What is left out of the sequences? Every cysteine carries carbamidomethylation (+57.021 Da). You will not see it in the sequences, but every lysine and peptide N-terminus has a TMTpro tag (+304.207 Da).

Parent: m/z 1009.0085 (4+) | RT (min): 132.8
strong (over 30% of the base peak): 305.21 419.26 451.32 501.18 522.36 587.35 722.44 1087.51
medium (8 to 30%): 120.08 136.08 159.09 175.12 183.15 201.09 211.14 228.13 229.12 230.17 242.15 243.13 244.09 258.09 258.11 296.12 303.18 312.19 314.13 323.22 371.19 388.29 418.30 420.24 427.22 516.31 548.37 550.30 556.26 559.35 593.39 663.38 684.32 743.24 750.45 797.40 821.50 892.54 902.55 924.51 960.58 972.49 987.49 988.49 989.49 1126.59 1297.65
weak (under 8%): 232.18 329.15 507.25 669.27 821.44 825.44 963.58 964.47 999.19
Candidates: {"NPAPCQDPITGENLASCLQAEAEDIAAAVEAAK": "90%"}
Modifications: only the fixed ones; Elemental formula: C158[13C]14H280N42[15N]4O60S2; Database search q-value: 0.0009; Taxon: Mus musculus; Order not shown by the fragments: P4-Q6, P8-I9, T10-A26
Annotation:
int(PI-28): 183.15
int(AE): 201.09
int(PI): 211.14
int(NL): 228.13
int(DI): 229.12
int(LQ): 242.15
int(QD): 244.09
int(PC): 258.09
whole tag: 305.21
int(PIT): 312.19
int(QAE): 329.15
int(DIAA): 371.19
b1: 419.26
int(DPIT): 427.22
y1: 451.32
int(PCQD): 501.18
b2: 516.31
y2: 522.36
a3: 559.35
b3: 587.35
y3: 593.39
int(PAPCQD): 669.27
y4: 722.44
y5: 821.50
y6: 892.54
y7: 963.58
b6: 972.49
b7: 1087.51
b9: 1297.65

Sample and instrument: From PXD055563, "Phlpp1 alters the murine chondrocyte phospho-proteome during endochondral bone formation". The sample originates from Mus musculus. Cell lysis in SDS/TEAB, S-trap trypsin digestion, TMTpro labelling, basic pH fractionation into 12 concatenated fractions; part analysed as total proteome, rest Fe-NTA phosphopeptide enriched; nanoLC C18 120 min gradient, Orbitrap Eclipse DDA. Recorded for this sample: material: chondrocytes; extract: total protein (unenriched); fraction: 07. The protein sample was treated with trypsin for digestion.